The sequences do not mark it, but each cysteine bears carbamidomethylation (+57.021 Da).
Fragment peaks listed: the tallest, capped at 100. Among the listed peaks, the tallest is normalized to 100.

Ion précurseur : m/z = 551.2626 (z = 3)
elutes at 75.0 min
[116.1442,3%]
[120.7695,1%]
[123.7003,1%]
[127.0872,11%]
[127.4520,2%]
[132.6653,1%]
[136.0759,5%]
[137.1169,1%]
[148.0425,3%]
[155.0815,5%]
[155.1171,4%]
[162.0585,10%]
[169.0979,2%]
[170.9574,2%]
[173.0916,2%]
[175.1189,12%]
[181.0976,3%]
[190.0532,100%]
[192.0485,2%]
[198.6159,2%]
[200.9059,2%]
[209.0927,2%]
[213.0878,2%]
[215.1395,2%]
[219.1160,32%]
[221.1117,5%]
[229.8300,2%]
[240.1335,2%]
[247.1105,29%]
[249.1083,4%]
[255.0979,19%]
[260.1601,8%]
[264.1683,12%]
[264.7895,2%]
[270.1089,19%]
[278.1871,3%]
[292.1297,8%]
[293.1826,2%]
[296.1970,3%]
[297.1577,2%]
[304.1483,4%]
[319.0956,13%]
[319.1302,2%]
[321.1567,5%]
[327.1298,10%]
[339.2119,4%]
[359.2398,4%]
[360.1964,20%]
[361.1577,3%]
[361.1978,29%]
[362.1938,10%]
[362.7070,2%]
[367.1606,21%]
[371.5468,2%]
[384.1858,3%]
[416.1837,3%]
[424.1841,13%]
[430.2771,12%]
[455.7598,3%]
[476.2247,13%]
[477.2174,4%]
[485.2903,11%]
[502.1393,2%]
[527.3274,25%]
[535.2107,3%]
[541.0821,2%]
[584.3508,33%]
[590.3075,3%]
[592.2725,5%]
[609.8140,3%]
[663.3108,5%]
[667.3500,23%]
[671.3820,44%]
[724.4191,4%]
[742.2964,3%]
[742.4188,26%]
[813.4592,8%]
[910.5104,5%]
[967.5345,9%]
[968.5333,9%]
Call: [Acetyl]-M[Oxidation]EPGPDGPAASGPAAIR, probability 0.99
Mods: acetylation on the N-terminus and oxidation on M1
Formula: C69H110N20O25S
Calculated mass: 1650.7672 Da
Share of listed intensity explained: 63%
Cleavages seen: 13 of 16
Source protein: Spermidine synthase (SRM, P19623)
Organism: Homo sapiens
Observed mass: 1650.766 Da
Fragment matches: 127.09: internal PG-CO; 155.08: internal PG; 162.06: a1; 169.10: internal PA; 175.12: y1; 190.05: b1; 213.09: internal PD; 240.13: internal PAA; 255.10: b2-CH4SO; 264.17: y5++; 270.11: internal GPD; 297.16: internal GPAA; 319.10: b2; 327.13: internal GPDG; 359.24: y3; 362.71: y8-H2O++; 367.16: internal PGPD; 384.19: internal PAASG; 424.18: internal PGPDG; 430.28: y4; 455.76: y10++; 527.33: y5; 584.35: y6; 590.31: y13++; 609.81: y14-H2O++; 667.35: y15++; 671.38: y7; 742.42: y8; 813.46: y9; 910.51: y10; 967.53: y11; 968.53: y11 13C

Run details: Source organism: Homo sapiens. Sample conditions: method: SILAC-SPROX, Q Exactive; silac mixed cell lines: MCF-7 and MDA-MB-231. Protease: trypsin. Spectra were acquired by HCD fragmentation.